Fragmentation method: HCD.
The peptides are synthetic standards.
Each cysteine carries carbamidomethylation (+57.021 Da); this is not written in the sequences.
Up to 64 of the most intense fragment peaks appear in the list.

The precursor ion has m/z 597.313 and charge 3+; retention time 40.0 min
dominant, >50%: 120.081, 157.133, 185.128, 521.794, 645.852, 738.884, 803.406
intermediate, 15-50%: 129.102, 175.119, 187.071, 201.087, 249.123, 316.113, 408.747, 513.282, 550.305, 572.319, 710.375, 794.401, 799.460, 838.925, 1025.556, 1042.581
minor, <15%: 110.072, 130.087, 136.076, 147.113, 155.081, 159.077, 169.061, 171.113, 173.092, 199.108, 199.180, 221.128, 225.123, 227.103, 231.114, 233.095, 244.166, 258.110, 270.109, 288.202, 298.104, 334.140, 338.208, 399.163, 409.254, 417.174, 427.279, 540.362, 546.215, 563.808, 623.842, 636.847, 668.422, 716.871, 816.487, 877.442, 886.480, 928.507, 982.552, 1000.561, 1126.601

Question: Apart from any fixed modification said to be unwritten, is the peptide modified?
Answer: Negative.

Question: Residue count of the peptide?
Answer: Peptide length = 15 residues.

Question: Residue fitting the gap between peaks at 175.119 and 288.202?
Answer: Spacing 113.083 -> leucine or isoleucine (L/I), residue mass 113.084.

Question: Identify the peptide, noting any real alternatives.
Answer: LAEGEFTPEMQLRIR (prob. 99%)

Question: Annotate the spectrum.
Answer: 120.08 (imm. F), 157.13 (a2), 159.08 (internal EG-CO), 169.06 (internal EG-H2O), 171.11 (internal TP-CO), 173.09 (internal AE-CO), 175.12 (y1), 185.13 (b2), 187.07 (internal EG), 199.11 (internal TP), 201.09 (internal AE), 221.13 (internal FT-CO), 227.10 (internal PE), 231.11 (internal FT-H2O), 249.12 (internal FT), 258.11 (internal AEG), 288.20 (y2), 298.10 (internal EGE-H2O), 316.11 (internal EGE), 334.14 (internal GEF), 408.75 (y6++), 427.28 (y3-NH3), 513.28 (y8-NH3++), 521.79 (y8++), 540.36 (y4-NH3), 563.81 (y9-NH3++), 572.32 (y9++), 636.85 (y10-H2O++), 645.85 (y10++), 668.42 (y5-NH3), 710.38 (y11++), 738.88 (y12++), 794.40 (y13-H2O++), 799.46 (y6-NH3), 803.41 (y13++), 816.49 (y6), 838.93 (y14++), 928.51 (y7-NH3), 1025.56 (y8-NH3), 1042.58 (y8), 1126.60 (y9-NH3)

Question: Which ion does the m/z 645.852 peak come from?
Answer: The annotation at m/z 645.852 is y10++, which stands for the last 10 residues (FTPEMQLRIR), charge 2+.

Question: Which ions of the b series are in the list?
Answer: b2.

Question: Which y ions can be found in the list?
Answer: y1, y2, y6, y8, y9, y10, y11, y12, y13 and y14.